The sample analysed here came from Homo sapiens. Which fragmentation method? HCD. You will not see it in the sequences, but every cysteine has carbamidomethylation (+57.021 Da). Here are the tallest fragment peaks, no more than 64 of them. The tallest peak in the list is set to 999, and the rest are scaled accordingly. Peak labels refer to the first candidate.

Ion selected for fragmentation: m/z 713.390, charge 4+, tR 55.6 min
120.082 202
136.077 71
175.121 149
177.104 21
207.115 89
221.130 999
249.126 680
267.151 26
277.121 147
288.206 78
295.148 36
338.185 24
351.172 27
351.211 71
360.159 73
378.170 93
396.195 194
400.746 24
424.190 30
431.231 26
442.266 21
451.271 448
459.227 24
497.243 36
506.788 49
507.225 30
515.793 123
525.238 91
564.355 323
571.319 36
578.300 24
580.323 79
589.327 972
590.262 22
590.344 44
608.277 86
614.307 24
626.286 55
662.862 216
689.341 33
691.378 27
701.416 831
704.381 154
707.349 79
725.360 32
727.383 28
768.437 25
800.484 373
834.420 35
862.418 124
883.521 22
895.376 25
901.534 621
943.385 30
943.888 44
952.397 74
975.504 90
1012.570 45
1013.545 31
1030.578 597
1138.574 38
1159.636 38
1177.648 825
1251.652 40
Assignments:
- 175.121: y1+ +R
- 288.206: y2+ +L
- 451.271: y3+ +Y
- 564.355: y4+ +I
- 701.416: y5+ +H
- 351.211: y5++
- 800.484: y6+ +V
- 400.746: y6++
- 901.534: y7+ +T
- 1030.578: y8+ +E
- 515.793: y8++
- 1177.648: y9+ +F
- 589.327: y9++
- 662.862: y10++ +F
- 883.521: y7-H2O+
- 442.266: y7-H2O++
- 1012.570: y8-H2O+
- 1013.545: y8-NH3+
- 506.788: y8-H2O++
- 1159.636: y9-H2O+
- 580.323: y9-H2O++
- 221.130: int. TF-CO
- 249.126: int. TF
- 267.151: int. FF-CO
- 277.121: int. FE
- 295.148: int. FF
- 338.185: int. TVH
- 360.159: int. FET-H2O
- 378.170: int. FET
- 396.195: int. TFF
- 424.190: int. FFE
- 525.238: int. TFFE
- 120.082: Imm-F
- 136.077: Imm-Y
Candidate sequences:
  (carb)-NWTLLLGNRWKTFFETVHIYLR: 99%
Matched intensity: 86%; Cleavages seen: 10 of 21; Protein match: BMP/retinoic acid-inducible neural-specific protein 1 (BRINP1, O60477); Order not fixed by the main ion series: N1-T12